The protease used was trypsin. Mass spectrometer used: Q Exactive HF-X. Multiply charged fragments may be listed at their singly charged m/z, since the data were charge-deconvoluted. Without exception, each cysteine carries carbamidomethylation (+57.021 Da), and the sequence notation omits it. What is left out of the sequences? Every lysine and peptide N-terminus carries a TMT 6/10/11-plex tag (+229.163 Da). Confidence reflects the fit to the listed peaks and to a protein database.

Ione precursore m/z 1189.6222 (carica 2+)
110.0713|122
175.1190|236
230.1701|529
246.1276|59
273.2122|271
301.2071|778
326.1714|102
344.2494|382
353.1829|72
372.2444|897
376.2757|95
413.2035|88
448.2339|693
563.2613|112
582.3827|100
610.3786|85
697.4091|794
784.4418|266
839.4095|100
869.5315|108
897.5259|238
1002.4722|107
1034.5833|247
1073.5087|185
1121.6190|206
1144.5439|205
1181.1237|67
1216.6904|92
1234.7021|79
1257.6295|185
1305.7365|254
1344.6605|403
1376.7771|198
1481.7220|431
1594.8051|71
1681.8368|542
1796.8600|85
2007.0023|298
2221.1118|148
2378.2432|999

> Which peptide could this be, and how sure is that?
1) AAPLDSIHSLAAYYIDCIR	99%

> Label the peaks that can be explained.
175.12  y1 +R
448.23  y3 +CI
563.26  y4 +D
839.41  y6 +YI
1002.47  y7 +Y
1073.51  y8 +A
1144.54  y9 +A
1257.63  y10 +L
1344.66  y11 +S
1481.72  y12 +H
1594.81  y13 +I
1681.84  y14 +S
1796.86  y15 +D
2007.00  y17 +PL
301.21  b1 +A
372.24  b2 +A
582.38  b4 +PL
697.41  b5 +D
784.44  b6 +S
897.53  b7 +I
1034.58  b8 +H
1121.62  b9 +S
1234.70  b10 +L
1305.74  b11 +A
1376.78  b12 +A
1216.69  b10-H2O
273.21  a1
344.25  a2
869.53  a7
2378.24  precursor
326.17  int. PLD
413.20  int. PLDS
110.07  imm. H
230.17  tag ion

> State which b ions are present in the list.
b1, b2, b4, b5, b6, b7, b8, b9, b10, b11 and b12.